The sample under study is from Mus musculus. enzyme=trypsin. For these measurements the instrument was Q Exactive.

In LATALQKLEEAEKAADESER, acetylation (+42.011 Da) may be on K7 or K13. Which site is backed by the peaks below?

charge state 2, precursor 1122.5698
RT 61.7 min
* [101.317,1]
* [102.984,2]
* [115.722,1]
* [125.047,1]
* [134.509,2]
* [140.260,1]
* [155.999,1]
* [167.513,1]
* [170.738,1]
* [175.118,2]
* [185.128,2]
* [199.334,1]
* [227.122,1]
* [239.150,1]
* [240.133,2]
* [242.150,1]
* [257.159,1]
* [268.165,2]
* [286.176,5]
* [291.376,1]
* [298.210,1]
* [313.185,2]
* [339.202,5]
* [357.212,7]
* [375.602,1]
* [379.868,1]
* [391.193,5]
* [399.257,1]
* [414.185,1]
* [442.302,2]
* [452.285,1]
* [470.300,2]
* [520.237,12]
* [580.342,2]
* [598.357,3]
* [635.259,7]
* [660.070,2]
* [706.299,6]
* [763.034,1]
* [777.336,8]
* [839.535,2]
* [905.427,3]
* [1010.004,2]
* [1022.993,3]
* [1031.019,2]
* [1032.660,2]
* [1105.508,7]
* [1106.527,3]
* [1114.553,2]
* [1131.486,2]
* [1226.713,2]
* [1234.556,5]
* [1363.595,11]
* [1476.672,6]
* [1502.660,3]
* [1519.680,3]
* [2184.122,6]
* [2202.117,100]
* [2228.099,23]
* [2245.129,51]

The modification is assigned to K7: LATALQK[Acetyl]LEEAEKAADESER. Localization to K7 is in line with y10 at 1105.508, y12 at 1363.595 and y13 at 1476.672; localization to K13 is not.

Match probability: 0.99
Marked peaks:
175.118	y1
391.193	y3
520.237	y4
635.259	y5
706.299	y6
777.336	y7
905.427	y8
1105.508	y10
1234.556	y11
1363.595	y12
1476.672	y13
185.128	b2
286.176	b3
357.212	b4
470.300	b5
598.357	b6
268.165	b3-H2O
339.202	b4-H2O
452.285	b5-H2O
580.342	b6-H2O
442.302	a5
313.185	int. ALQ